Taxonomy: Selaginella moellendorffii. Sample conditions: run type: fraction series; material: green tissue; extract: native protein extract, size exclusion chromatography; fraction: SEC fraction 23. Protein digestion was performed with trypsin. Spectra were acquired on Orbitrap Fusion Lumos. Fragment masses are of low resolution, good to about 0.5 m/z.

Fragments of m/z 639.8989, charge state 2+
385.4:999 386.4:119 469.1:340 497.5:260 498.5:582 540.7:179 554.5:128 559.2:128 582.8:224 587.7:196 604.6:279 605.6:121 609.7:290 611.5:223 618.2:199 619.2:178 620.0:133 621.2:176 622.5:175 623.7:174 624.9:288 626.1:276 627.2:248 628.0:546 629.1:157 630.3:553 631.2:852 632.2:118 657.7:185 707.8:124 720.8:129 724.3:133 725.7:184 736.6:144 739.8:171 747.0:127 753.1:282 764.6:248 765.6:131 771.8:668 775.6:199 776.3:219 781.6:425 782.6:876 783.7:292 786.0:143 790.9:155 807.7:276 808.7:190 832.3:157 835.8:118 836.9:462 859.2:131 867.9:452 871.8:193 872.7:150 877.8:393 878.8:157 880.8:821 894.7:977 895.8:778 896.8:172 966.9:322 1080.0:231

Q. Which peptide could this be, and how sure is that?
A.
1. AQLAIGNILPLR: near certain, 99%

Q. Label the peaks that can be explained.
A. [(385.4, "y3"), (894.7, "b9"), (782.6, "y7"), (631.2, "precursor-H2O 2+"), (498.5, "y4"), (781.6, "b8"), (966.9, "y9"), (783.7, "y7 13C"), (604.6, "y11 2+"), (497.5, "b5"), (764.6, "b8-NH3 or y7-H2O"), (1080.0, "y10"), (611.5, "y5"), (725.7, "y6"), (540.7, "y10 2+"), (554.5, "b6"), (386.4, "y3 13C")]

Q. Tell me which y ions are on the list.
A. y3, y4, y5, y6, y7, y9, y10 and y11.

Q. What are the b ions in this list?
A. b5, b6, b8 and b9.

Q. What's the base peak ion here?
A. m/z 385.4 is labelled y3, which refers to the last 3 residues (PLR), charge 1+.

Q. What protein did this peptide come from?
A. Uncharacterized protein (SELMODRAFT_154469, D8RF89), residues 94 to 105.